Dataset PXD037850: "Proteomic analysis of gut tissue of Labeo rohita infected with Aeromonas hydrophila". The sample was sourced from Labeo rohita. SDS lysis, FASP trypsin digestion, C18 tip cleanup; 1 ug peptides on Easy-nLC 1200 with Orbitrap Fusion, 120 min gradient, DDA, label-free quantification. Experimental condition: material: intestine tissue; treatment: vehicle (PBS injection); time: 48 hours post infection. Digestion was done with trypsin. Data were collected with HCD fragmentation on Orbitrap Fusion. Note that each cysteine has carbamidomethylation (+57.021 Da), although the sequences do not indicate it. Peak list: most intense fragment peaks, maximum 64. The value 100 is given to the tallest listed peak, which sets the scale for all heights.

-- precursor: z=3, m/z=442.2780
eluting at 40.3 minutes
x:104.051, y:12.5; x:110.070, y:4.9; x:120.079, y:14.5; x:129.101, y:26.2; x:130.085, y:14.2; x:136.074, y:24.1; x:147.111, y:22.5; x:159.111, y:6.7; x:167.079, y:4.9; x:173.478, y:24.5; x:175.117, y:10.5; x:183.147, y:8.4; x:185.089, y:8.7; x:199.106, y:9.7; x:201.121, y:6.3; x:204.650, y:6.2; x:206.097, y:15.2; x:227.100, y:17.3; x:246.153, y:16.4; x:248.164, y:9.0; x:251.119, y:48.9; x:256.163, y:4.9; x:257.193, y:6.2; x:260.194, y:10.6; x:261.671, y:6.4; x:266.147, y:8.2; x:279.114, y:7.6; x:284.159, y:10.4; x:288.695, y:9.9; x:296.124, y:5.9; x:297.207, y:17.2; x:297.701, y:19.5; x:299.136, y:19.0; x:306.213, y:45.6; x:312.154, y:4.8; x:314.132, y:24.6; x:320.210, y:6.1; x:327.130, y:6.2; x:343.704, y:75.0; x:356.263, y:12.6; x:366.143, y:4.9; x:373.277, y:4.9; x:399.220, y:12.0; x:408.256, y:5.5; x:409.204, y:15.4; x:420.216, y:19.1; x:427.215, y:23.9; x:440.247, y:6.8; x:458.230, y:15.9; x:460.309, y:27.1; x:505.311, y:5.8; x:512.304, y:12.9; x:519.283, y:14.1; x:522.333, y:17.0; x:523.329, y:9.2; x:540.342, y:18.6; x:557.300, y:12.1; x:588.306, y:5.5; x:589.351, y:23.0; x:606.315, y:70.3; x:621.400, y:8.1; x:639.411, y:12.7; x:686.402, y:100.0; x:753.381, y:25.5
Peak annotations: 147.111 y1; 260.194 y2; 373.277 y3; 460.309 y4; 589.351 y5; 686.402 y6; 343.704 y6++; 257.193 b2; 129.101 b2++; 356.263 b3; 540.342 b5; 639.411 b6; 320.210 b6++; 130.085 y1-NH3; 522.333 b5-H2O; 261.671 b5-H2O++; 621.400 b6-H2O; 266.147 internal-VPS-H2O; 284.159 internal-VPS; 296.124 internal-PES-H2O; 314.132 internal-PES; 427.215 internal-PESL
Rank 1: KKVPSVPESLLK
Certainty: 0.99
Other possibilities: none found
Modifications: none
Precursor mass error: -0.3 ppm
Bonds covered: 9 of 11
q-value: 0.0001
Protein: Large ribosomal subunit protein uL30 (ROHU_033250, A0A498LJU3)
Order not fixed by the main ion series: P4-S5
Looks chimeric with: MFSVASSR [z=2] - 175.117 y1; 279.114 b2; 366.143 b3; 420.216 y4; 519.283 y5; 606.315 y6; 753.381 y7